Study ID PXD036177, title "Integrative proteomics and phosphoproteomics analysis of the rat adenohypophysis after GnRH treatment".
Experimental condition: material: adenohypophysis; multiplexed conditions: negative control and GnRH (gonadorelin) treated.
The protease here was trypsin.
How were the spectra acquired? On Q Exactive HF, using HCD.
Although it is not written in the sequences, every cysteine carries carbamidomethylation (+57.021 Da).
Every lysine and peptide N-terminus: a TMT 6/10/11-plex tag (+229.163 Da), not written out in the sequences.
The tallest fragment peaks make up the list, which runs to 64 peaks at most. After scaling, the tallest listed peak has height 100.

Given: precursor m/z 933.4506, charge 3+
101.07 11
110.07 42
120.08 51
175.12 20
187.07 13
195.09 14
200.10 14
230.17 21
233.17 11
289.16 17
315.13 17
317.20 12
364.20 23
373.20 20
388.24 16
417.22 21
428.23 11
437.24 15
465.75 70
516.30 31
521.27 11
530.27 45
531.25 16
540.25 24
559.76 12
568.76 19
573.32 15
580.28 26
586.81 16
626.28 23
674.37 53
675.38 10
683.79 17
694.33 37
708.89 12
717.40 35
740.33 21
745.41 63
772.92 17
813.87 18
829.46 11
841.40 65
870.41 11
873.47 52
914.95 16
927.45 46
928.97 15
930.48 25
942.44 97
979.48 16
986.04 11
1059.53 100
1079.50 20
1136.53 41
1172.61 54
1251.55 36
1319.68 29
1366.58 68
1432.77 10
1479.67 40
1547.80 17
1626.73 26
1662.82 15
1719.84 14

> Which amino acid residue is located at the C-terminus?
R, that is, arginine.

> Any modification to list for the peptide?
No modifications to list.

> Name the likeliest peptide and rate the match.
SAQGTAQGELFLDDGHTFNYQNR
ID confidence: very high
Not ruled out: none in contention

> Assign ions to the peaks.
Q immonium at 101.07, H immonium at 110.07, F immonium at 120.08, y1 at 175.12, internal GE at 187.07, internal GH at 195.09, internal AQ at 200.10, tag ion at 230.17, y2 at 289.16, internal QGE at 315.13, b1 at 317.20, b2 at 388.24, y3 at 417.22, b3 at 516.30, y8-H2O^2 at 531.25, y8^2 at 540.25, y9-H2O^2 at 559.76, y9^2 at 568.76, b4 at 573.32, y4 at 580.28, y10^2 at 626.28, b5 at 674.37, y11^2 at 683.79, y5 at 694.33, y12^2 at 740.33, b6 at 745.41, y13^2 at 813.87, y6 at 841.40, y14^2 at 870.41, b7 at 873.47, p-H2O^3 at 927.45, b8 at 930.48, y7 at 942.44, b17^2 at 979.48, b9 at 1059.53, y8 at 1079.50, y9 at 1136.53, b10 at 1172.61, y10 at 1251.55, b11 at 1319.68, y11 at 1366.58, b12 at 1432.77, y12 at 1479.67, b13 at 1547.80, y13 at 1626.73, b14 at 1662.82, b15 at 1719.84

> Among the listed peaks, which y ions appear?
y1, y2, y3, y4, y5, y6, y7, y8, y9, y10, y11, y12, y13 and y14.

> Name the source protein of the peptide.
Glucosidase II alpha subunit (Ganab, D3ZAN3), residues 857 to 879; the same sequence is also encoded elsewhere (other genes: 1).

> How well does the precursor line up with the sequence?
The computed m/z is 933.4492; the error is therefore +1.5 ppm.

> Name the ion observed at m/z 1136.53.
For m/z 1136.53, the assignment is y9: the last 9 residues (GHTFNYQNR), charge 1+.